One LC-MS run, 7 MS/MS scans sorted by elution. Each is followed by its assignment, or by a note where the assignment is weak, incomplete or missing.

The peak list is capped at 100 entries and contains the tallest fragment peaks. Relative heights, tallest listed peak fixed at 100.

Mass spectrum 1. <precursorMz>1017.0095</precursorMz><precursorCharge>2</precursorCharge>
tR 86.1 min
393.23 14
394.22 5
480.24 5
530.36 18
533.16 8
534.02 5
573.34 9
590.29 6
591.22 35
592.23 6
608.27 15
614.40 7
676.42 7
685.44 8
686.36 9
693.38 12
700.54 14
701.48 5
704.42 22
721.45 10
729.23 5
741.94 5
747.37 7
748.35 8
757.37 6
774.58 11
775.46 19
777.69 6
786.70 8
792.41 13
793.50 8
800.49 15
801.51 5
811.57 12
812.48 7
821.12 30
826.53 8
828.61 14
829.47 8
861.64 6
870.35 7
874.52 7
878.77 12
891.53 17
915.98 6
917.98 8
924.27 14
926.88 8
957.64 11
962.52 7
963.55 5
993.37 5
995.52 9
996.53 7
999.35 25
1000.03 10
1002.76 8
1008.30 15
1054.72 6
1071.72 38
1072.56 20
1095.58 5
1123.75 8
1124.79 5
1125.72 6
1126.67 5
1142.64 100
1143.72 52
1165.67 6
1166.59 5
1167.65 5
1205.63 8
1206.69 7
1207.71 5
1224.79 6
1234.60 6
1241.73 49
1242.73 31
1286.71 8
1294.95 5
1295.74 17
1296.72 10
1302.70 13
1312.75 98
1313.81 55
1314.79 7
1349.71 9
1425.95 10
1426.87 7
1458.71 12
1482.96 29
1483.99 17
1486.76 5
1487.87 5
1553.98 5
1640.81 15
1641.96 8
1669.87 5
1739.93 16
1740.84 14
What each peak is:
y4	530.36
y6	700.54
y7	828.61
y8	957.64
y9	1071.72
y10	1142.64
y11	1241.73
y12	1312.75
y13	1425.95
y14	1482.96
y14++	741.94
y15	1553.98
y15++	777.69
y17++	878.77
b4	480.24
b6	608.27
b7	721.45
b8	792.41
b9	891.53
b10	962.52
b12	1205.63
b16	1640.81
b17	1739.93
y7-NH3	811.57
y10-NH3	1125.72
y11-NH3	1224.79
y12-NH3	1295.74
b5-H2O	533.16
b6-H2O	590.29
b15-NH3	1486.76
a7	693.38
b3 or y3	393.23
y16++ or b16++	821.12
precursor-H2O++	1008.30
y6 M+1	701.48
b8 M+1	793.50
y7-NH3 M+1	812.48
y7 M+1	829.47
b10 M+1	963.55
y9 M+1	1072.56
y10-NH3 M+1	1126.67
y10 M+1	1143.72
b12 M+1	1206.69
y11 M+1	1242.73
y12-NH3 M+1	1296.72
y12 M+1	1313.81
y13 M+1	1426.87
y14 M+1	1483.99
b15-NH3 M+1	1487.87
b16 M+1	1641.96
b17 M+1	1740.84
Top hit: [Carbamidomethyl]-GYDSAGIAVANEQGIHVFK (0.35) or GYD[Carbamidomethyl]SAGIAVANEQGIHVFK (0.10)
Precursor neutral mass: 2032.004 Da

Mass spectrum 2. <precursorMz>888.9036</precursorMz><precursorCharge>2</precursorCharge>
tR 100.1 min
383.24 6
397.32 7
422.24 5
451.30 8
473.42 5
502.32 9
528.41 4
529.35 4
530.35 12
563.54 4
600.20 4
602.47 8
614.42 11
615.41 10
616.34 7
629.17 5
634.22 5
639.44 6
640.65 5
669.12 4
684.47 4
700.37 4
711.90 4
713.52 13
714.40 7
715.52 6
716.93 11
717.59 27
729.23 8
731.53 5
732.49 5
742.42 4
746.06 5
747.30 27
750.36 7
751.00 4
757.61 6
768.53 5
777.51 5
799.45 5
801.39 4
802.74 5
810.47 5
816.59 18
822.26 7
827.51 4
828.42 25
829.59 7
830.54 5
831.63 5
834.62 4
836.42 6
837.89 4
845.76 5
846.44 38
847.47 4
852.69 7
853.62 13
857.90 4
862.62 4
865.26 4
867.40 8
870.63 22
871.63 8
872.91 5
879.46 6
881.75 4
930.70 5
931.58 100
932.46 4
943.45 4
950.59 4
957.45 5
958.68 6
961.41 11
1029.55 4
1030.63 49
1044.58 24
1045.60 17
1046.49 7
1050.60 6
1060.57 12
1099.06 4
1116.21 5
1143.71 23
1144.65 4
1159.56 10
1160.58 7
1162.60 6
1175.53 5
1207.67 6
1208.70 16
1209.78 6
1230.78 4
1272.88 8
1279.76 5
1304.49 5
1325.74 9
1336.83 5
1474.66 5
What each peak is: no ion series assigned
Top hit: unassigned
Precursor neutral mass: 1775.793 Da

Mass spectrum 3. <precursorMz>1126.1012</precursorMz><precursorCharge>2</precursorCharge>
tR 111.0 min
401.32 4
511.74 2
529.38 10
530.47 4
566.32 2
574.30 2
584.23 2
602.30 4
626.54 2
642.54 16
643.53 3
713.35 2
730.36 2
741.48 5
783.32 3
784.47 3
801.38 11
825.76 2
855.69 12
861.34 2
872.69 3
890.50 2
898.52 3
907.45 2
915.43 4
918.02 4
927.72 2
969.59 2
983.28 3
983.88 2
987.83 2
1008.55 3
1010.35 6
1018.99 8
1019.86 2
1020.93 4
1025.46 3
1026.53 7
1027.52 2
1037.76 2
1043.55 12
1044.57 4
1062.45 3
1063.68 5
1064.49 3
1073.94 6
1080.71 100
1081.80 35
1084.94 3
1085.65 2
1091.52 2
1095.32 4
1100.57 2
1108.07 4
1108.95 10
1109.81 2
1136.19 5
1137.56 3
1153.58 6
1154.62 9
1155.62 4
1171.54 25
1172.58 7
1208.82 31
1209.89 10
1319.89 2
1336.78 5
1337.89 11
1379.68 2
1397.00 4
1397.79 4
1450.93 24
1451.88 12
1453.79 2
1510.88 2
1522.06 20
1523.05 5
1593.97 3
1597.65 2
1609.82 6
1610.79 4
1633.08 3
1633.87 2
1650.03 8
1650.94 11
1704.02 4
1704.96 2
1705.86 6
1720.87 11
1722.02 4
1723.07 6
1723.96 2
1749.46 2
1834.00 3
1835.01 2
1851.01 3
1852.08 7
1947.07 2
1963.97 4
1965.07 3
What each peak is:
y4	529.38
y5	642.54
y6	741.48
y7	855.69
y9	1080.71
y10	1208.82
y11	1336.78
y12	1450.93
y13	1522.06
y14	1650.03
y15	1720.87
y17++	983.28
y18++	1018.99
b6	602.30
b7	730.36
b8	801.38
b9	915.43
b10	1043.55
b11	1171.54
b15	1609.82
b16	1723.07
b17	1851.01
b18	1963.97
y9-NH3	1063.68
y11-NH3	1319.89
y14-NH3	1633.08
y15-NH3	1704.02
b6-H2O	584.23
b7-NH3	713.35
b8-H2O	783.32
b8-NH3	784.47
b9-NH3	898.52
b10-H2O	1025.46
b10-NH3	1026.53
b11-H2O	1153.58
b11-NH3	1154.62
b13-NH3	1379.68
b16-NH3	1705.86
y4 M+1	530.47
y5 M+1	643.53
b10-NH3 M+1	1027.52
b10 M+1	1044.57
y9-NH3 M+1	1064.49
y9 M+1	1081.80
b11-NH3 M+1	1155.62
b11 M+1	1172.58
y10 M+1	1209.89
y12 M+1	1451.88
y13 M+1	1523.05
b15 M+1	1610.79
y14 M+1	1650.94
y15 M+1	1722.02
b16 M+1	1723.96
Top hit: SQAMLAQANQQPQNVLQLLR (0.99)
Chemical formula: C95H163N31O30S; Backbone bonds with an ion: 15 of 19; Precursor neutral mass: 2250.188 Da; Order not fixed by the main ion series: S1-Q2, M4-L5, P12-Q13, L19-R20

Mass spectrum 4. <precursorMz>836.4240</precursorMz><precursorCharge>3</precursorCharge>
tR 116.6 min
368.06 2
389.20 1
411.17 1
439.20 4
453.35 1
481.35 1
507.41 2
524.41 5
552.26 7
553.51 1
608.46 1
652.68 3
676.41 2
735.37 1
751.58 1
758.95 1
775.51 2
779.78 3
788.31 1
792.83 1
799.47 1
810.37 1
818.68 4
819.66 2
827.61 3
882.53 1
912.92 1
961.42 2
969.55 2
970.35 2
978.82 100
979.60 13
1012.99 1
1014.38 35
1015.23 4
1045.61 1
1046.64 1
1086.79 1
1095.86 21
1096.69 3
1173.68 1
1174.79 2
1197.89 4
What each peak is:
y18++	978.82
y18+++	652.68
y19++	1014.38
y19+++	676.41
y20++	1095.86
y21+++	779.78
y22++	1197.89
b5	552.26
a5	524.41
Top hit: LGFYAPTAGQEASQIATH[Carbamidomethyl]FALEK (0.25) or LGFYAPTAGQE[Carbamidomethyl]ASQIATHFALEK (0.05)
Precursor neutral mass: 2506.250 Da

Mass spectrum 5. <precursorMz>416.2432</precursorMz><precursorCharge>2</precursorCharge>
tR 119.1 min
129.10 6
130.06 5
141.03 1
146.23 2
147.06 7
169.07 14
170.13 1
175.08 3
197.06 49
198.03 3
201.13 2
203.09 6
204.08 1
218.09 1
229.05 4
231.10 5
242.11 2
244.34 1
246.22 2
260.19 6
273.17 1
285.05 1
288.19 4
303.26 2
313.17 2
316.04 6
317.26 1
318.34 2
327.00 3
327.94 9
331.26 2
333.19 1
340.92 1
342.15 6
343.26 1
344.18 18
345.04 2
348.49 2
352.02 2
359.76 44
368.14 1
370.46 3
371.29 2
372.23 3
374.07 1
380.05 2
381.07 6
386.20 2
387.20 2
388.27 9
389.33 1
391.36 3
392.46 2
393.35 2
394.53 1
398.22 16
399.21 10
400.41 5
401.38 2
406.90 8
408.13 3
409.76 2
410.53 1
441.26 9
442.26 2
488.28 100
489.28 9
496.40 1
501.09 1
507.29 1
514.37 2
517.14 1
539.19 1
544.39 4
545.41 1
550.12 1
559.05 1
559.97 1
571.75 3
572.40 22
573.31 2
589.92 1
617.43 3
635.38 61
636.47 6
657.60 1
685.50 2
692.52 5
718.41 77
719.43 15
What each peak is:
y1	147.06
y2	260.19
y3	391.36
y4	488.28
y5	635.38
y6	692.52
b2	197.06
b3	344.18
b4	441.26
b5	572.40
b6	685.50
y1-H2O	129.10
a2	169.07
b4 M+1	442.26
y4 M+1	489.28
b5 M+1	573.31
y5 M+1	636.47
Top hit: [Delta:H(2)C(2)]-LGFPMLK (0.60)
Precursor neutral mass: 830.472 Da

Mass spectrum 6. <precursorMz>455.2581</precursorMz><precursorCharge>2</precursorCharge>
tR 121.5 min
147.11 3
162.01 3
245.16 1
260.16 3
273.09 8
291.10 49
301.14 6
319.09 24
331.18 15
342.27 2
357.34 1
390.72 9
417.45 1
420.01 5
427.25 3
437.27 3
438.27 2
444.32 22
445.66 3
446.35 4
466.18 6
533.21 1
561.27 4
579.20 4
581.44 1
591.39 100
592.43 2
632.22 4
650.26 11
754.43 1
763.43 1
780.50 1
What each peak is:
y1	147.11
y2	260.16
y3	331.18
y4	444.32
y5	591.39
b2	319.09
b3	466.18
b4	579.20
b5	650.26
b6	763.43
y4-NH3	427.25
b2-H2O	301.14
b4-H2O	561.27
b5-H2O	632.22
a2	291.10
precursor-H2O++	446.35
y5 M+1	592.43
Top hit: [Delta:H(2)C(2)]-EYFIAIK (0.70)
Precursor neutral mass: 908.502 Da

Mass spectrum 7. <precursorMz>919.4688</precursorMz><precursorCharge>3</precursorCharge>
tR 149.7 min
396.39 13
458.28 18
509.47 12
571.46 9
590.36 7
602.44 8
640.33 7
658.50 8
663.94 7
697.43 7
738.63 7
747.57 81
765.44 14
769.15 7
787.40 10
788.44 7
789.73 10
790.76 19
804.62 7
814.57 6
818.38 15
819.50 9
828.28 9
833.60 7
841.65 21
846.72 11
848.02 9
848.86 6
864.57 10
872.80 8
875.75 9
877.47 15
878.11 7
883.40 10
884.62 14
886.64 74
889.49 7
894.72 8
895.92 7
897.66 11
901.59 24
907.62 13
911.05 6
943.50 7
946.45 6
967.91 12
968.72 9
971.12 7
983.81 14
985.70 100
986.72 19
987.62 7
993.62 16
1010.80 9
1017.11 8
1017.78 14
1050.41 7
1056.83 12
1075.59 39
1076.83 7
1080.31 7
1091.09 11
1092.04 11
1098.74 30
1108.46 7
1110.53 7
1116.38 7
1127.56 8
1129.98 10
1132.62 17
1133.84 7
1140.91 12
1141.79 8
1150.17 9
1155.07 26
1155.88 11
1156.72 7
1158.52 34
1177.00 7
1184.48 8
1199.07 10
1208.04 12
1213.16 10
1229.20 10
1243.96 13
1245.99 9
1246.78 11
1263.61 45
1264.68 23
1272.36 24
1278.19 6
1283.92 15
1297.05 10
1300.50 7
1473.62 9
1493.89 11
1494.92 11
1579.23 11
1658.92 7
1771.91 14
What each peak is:
y4	458.28
y5	571.46
y6	658.50
y9	985.70
y10	1098.74
y12	1283.92
y14	1493.89
y14++	747.57
y16++	841.65
b5	590.36
b7	818.38
b9	1075.59
b10	1132.62
b11	1263.61
b15	1658.92
b16	1771.91
b16++	886.64
b21++	1150.17
y14-H2O++	738.63
b16-H2O++ or y17++	877.47
b7 M+1	819.50
y9 M+1	986.72
b11 M+1	1264.68
y14 M+1	1494.92
Top hit: [Carbamidomethyl]-FQAGELDWAGMPLGQLPTESLPTLK (0.65)
Precursor neutral mass: 2755.385 Da

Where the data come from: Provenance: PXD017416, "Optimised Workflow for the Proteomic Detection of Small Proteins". Species sampled: Bacillus subtilis subsp. subtilis str. 168. The sample: strain: 168 trp+; material: cells; extract: trypsin digest; method: LTQ Orbitrap Elite, CID. The protein sample was treated with trypsin for digestion. Fragmentation: CID. Fragment tolerance: 0.5 m/z.